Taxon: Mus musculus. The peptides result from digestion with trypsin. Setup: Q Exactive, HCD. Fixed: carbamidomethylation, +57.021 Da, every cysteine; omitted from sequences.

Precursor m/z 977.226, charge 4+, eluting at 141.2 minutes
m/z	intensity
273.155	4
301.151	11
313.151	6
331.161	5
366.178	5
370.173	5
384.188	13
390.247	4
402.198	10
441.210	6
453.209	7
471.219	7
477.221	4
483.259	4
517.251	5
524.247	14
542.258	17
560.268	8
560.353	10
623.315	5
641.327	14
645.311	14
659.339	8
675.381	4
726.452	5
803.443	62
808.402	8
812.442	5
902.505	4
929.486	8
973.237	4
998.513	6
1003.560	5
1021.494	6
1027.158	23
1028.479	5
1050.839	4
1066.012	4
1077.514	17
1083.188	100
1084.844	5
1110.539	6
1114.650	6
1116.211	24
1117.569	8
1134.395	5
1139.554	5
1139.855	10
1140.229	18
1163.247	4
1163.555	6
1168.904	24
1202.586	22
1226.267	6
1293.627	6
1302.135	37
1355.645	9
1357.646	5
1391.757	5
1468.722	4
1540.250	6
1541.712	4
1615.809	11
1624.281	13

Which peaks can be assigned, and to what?
- a4+, 273.155
- b4+, 301.151
- internal-AATS, 331.161
- b5-H2O+, 384.188
- y3+, 390.247
- b5+, 402.198
- b6-H2O+, 471.219
- internal-PNHQ, 477.221
- internal-PAPNH, 517.251
- b7-H2O+, 542.258
- b7+, 560.268
- y5+, 560.353
- b8-H2O+, 641.327
- internal-PAPNHQ, 645.311
- b8+, 659.339
- y6+, 675.381
- y13++, 808.402
- y7+, 812.442
- y8+, 998.513
- b12-NH3+, 1021.494
- y25+++, 1027.158
- y26+++, 1050.839
- y17++, 1066.012
- y27+++, 1083.188
- y9-NH3+, 1110.539
- y28+++, 1116.211
- y18++, 1139.554
- b31+++, 1139.855
- y30+++, 1168.904
- y31+++, 1202.586
- y32+++, 1226.267
- y21-NH3++, 1293.627
- y21++, 1302.135
- y11+, 1355.645
- y22-NH3++, 1357.646
- y12+, 1468.722
- y25++, 1540.250
- y13+, 1615.809
- y27++, 1624.281

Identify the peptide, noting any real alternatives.
  SAAATSAVPAPNHQPEVFCNQIFINNEWHDAVSRK: 0.99

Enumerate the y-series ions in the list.
y3, y5, y6, y7, y8, y11, y12, y13, y17, y18, y21, y25, y26, y27, y28, y30, y31 and y32.

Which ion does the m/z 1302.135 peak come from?
Ion y21++ is the peak at m/z 1302.135: the last 21 residues (PEVFCNQIFINNEWHDAVSRK), charge 2+.

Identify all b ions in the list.
b4, b5, b7, b8 and b31.